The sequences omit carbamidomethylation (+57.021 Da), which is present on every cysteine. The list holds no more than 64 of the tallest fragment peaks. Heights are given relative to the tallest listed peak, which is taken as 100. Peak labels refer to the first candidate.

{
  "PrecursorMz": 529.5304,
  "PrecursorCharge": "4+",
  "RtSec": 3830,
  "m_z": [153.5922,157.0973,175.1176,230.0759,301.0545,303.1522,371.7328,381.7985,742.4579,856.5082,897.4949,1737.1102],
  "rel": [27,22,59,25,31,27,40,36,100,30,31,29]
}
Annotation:
- y1+, 175.1176
- y6+, 742.4579
- y6++, 371.7328
- y7+, 856.5082
- internal DN, 230.0759
Likeliest peptide: M[+15.9949]KFFLYADNLNPTQLKR
Assignment confidence: 60%
Precursor neutral mass: 2114.092 Da

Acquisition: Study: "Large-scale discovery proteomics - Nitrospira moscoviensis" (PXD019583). The sample material stems from Nitrospira moscoviensis. Conditions of this sample: run type: fraction series; strain: M-1; genome: NZ_CP011801.1; material: cells; medium: NOB mineral salts medium with nitrite; setting: membrane bioreactor, steady state; extract: soluble protein fraction, high pH reversed-phase fractionated; fraction: high pH fraction 7. Protease for the digest: trypsin. The peptides were measured on Q Exactive.